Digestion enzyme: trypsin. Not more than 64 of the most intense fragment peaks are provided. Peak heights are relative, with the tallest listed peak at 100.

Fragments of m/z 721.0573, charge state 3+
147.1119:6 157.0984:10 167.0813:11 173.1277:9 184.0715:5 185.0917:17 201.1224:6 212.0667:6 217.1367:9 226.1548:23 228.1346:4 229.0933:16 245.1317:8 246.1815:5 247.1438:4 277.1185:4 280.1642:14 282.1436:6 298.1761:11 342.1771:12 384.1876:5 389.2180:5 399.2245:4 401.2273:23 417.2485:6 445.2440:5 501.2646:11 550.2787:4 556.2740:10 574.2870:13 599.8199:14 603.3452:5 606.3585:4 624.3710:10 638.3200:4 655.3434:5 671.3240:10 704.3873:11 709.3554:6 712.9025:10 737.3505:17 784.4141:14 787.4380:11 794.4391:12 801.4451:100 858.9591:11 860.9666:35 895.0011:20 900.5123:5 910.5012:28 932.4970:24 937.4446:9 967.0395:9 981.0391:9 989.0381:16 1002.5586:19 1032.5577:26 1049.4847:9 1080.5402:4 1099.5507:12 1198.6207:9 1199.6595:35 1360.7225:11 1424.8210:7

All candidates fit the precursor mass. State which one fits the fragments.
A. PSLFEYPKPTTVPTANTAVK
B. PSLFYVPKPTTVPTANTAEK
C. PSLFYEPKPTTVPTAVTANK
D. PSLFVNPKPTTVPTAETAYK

A

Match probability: 99%
Annotation:
147.1119: y1
157.0984: a2
167.0813: b2-H2O
185.0917: b2
201.1224: y4-NH3 2+
226.1548: internal PK
246.1815: y2
277.1185: internal FE
280.1642: b3-H2O
298.1761: b3
384.1876: internal PTAN
389.2180: internal YPK
399.2245: internal PTTV
401.2273: y8 2+
417.2485: a4
445.2440: b4
556.2740: b5-H2O
574.2870: b5
603.3452: y6
624.3710: internal PKPTTV
704.3873: y7
709.3554: a6
712.9025: y14 2+
737.3505: b6
784.4141: y8-NH3
794.4391: y15 2+
801.4451: y8
858.9591: y16 2+
900.5123: y9
932.4970: y17 2+
989.0381: y18 2+
1032.5577: y19 2+
1199.6595: y12
1360.7225: b12
1424.8210: y14